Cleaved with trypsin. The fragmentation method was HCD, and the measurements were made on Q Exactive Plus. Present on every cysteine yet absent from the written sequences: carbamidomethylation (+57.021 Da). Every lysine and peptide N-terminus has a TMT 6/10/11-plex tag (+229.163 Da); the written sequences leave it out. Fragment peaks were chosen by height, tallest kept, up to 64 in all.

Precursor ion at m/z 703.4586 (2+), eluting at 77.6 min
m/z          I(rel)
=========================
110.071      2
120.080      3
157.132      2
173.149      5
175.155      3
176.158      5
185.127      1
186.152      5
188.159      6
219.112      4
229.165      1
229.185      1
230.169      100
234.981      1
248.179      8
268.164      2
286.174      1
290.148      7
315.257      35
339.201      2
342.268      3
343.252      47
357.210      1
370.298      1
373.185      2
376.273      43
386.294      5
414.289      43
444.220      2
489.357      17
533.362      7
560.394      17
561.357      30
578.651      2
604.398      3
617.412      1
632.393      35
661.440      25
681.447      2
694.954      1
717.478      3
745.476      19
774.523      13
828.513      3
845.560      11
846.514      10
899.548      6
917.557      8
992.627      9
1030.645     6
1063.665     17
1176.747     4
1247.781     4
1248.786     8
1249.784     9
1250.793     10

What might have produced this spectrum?
  IAFAITAIK: 0.99

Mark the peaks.
120.080,imm F
157.132,AI-CO internal
185.127,AI internal
219.112,AF internal
230.169,tag ion
268.164,AIT-H2O internal
286.174,AIT internal
290.148,AFA internal
315.257,a1
343.252,b1
357.210,AITA internal
376.273,y1
386.294,a2
414.289,b2
489.357,y2
533.362,a3
560.394,y3
561.357,b3
604.398,a4
632.393,b4
661.440,y4
717.478,a5
745.476,b5
774.523,y5
828.513,b6-H2O
845.560,y6
899.548,b7-H2O
917.557,b7
992.627,y7
1030.645,b8
1063.665,y8

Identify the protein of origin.
Small ribosomal subunit protein uS13 (Rps18, P62270), residues 26 to 34; it is shared, with other genes numbering 1.